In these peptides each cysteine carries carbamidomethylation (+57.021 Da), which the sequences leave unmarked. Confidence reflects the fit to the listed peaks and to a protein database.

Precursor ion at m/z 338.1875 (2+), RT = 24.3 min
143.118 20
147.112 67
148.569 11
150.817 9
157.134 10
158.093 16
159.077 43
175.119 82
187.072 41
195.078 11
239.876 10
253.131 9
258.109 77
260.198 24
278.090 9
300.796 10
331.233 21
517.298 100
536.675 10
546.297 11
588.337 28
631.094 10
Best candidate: SAGEALK
Reliability: fairly confident, 95%
Alternatives: n/a
PTMs: none
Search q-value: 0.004
Observed mass: 674.360 Da
Stretches of unproven order: G3-E4
Identified fragments:
| m/z | ion |
|---|---|
| 517.298 | y5 |
| 258.109 | AGE internal |
| 147.112 | y1 |
| 159.077 | b2 |
| 187.072 | GE internal |
| 588.337 | y6 |
| 260.198 | y2 |
| 331.233 | y3 |

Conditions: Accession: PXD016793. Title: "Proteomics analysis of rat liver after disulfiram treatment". Species of origin: Rattus norvegicus. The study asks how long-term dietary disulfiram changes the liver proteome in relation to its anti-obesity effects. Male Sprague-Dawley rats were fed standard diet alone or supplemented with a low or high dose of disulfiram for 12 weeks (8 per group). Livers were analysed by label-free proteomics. The sample: strain: Sprague-Dawley; material: liver; treatment: disulfiram; dose: 100 mg/kg body weight; medium: standard diet; time: 12 weeks. Digest: trypsin. The fragmentation method was HCD, and the measurements were made on Q Exactive.